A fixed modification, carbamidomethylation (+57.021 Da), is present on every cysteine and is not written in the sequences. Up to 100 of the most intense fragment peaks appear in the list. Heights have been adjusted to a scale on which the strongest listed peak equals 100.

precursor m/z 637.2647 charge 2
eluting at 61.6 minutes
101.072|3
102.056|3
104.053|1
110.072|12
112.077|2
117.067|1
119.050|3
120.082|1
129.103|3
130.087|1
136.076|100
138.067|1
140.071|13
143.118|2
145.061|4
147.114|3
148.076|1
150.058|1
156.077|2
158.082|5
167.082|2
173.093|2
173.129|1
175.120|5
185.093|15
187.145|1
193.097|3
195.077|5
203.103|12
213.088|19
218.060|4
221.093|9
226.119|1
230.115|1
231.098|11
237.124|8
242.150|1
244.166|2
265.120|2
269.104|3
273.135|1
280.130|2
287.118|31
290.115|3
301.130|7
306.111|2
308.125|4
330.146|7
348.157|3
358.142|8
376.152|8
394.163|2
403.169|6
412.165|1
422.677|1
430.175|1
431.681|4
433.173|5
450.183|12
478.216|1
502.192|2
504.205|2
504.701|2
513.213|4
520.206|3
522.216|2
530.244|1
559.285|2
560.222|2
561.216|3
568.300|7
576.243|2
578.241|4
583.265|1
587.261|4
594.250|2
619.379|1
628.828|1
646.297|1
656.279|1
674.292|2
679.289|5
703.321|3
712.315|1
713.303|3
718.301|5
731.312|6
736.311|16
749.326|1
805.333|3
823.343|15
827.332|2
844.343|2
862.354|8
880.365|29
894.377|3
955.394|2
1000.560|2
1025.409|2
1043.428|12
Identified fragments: y1 +M = 150.058, y2 +H = 287.118, y3 +Y = 450.183, y4 +Q = 578.241, y5 +T = 679.289, y6 +G = 736.311, y7 +S = 823.343, y8 +G = 880.365, y9 +Y = 1043.428, y9++ = 522.216, b2 +ET = 231.098, b3 +Y = 394.163, y4-NH3 = 561.216, y6-H2O = 718.301, y7-H2O = 805.333, y7-H2O++ = 403.169, y8-H2O = 862.354, y8-H2O++ = 431.681, y9-H2O = 1025.409, y9-H2O++ = 513.213, b2-H2O = 213.088, b3-H2O = 376.152, b4-H2O = 433.173, b5-H2O = 520.206, a1 = 102.056, a2 = 203.103, int. GS-CO = 117.067, int. GS = 145.061, int. YG-CO = 193.097, int. YG = 221.093, int. TQ = 230.115, int. TY-CO = 237.124, int. TY = 265.120, int. YH-CO = 273.135, int. YGS-H2O = 290.115, int. YH = 301.130, int. YGS = 308.125, immonium Q = 101.072, immonium M = 104.053, immonium H = 110.072, immonium Y = 136.076
Interpretation: ETYGSGTQYHM
Posterior probability: 0.99
PTMs: none
Elemental formula: C54H76N14O20S
Calculated monoisotopic mass: 1272.5081 Da
Share of listed intensity explained: 70%
Protein: Vacuolar protein-sorting-associated protein 36 (VPS36, Q86VN1)
Residues: 233-243
Protein's organism: Homo sapiens
Neutral mass: 1272.515 Da
Residues whose order the peaks leave open: E1-T2

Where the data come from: Source species: Homo sapiens. Sample details: material: colorectal tissue, microdissected cells (FFPE); clinical group: adenoma. Tandem mass spectra were obtained by HCD.